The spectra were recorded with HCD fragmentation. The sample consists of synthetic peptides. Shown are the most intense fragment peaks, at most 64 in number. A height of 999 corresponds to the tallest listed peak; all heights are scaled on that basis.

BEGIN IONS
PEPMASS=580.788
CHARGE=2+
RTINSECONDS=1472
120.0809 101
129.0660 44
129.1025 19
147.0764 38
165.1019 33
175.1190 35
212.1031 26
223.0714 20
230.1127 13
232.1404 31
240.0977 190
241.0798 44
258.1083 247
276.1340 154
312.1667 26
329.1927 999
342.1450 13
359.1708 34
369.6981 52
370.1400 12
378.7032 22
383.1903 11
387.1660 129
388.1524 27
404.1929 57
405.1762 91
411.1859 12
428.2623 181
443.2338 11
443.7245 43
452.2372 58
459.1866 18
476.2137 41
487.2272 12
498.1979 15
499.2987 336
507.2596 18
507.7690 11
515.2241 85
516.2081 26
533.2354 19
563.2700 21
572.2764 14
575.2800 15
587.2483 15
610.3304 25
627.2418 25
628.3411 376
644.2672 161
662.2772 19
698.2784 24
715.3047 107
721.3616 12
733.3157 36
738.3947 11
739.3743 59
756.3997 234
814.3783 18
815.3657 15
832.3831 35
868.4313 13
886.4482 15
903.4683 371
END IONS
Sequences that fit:
#1 EQFQEAVPGR, probability 99%
Mods: none
Calculated mass: 1159.5622 Da
Intensity explained: 91%
Cleavages seen: 8 of 9
Observed mass: 1159.561 Da
Residues whose order the peaks leave open: E1-Q2
Fragment ions:
  120.08 imm F
  175.12 y1
  230.11 a2
  232.14 y2
  240.10 b2-H2O
  241.08 b2-NH3
  258.11 b2
  276.13 QF internal
  312.17 y3-NH3
  329.19 y3
  369.70 y7-H2O++
  378.70 y7++
  387.17 b3-H2O
  388.15 b3-NH3
  404.19 QFQ internal
  405.18 b3
  428.26 y4
  443.23 y8-H2O++
  443.72 y8-NH3++
  452.24 y8++
  476.21 FQEA internal
  499.30 y5
  507.26 y9-H2O++
  515.22 b4-H2O
  516.21 b4-NH3
  533.24 b4
  572.28 precursor-NH3++
  610.33 y6-H2O
  628.34 y6
  644.27 b5-H2O
  662.28 b5
  715.30 b6-H2O
  733.32 b6
  738.39 y7-H2O
  739.37 y7-NH3
  756.40 y7
  814.38 b7-H2O
  832.38 b7
  886.45 y8-NH3
  903.47 y8